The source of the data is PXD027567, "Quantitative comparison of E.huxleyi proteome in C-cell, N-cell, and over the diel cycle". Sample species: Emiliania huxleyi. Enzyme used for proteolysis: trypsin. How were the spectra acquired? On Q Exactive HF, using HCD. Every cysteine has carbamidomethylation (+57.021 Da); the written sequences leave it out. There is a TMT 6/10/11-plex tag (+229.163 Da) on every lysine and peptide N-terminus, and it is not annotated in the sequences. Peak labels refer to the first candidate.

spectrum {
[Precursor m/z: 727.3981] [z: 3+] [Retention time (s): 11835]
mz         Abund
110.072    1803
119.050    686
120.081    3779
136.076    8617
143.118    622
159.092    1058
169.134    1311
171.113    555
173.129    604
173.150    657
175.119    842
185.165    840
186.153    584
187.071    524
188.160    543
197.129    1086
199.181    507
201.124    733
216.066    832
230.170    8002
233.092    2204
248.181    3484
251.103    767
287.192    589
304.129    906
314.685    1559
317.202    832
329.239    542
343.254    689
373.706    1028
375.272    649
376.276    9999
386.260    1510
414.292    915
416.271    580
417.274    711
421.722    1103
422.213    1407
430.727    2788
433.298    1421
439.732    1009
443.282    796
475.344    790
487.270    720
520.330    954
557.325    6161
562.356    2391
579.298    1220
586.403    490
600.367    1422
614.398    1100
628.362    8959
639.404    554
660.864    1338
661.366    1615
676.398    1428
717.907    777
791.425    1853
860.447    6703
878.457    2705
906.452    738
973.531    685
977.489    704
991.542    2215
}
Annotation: 376.276 y1+, 562.356 y2+, 676.398 y3+, 906.452 y5+, 977.489 y6+, 287.192 b1+, 386.260 b2+, 443.282 b3+, 557.325 b4+, 628.362 b5+, 791.425 b6+, 878.457 b7+, 991.542 b8+, 860.447 b7-H2O+, 973.531 b8-H2O+, 600.367 a5+, 143.118 int(VA-CO), 171.113 int(VA), 173.129 int(SL-CO), 187.071 int(AD), 201.124 int(SL), 233.092 int(YS-H2O), 251.103 int(YS), 136.076 imm(Y), 159.092 imm(W), 230.170 intact tag
Matches: {"GVGNAYSLIVADDNWK": "high, 99%"}
PTMs: only the fixed ones; Chemical formula: C93[13C]8H156N22[15N]2O29; Calculated mass: 2179.1679 Da; Bonds covered: 13 of 15; Measured neutral mass: 2179.172 Da; Order not shown by the fragments: I9-V10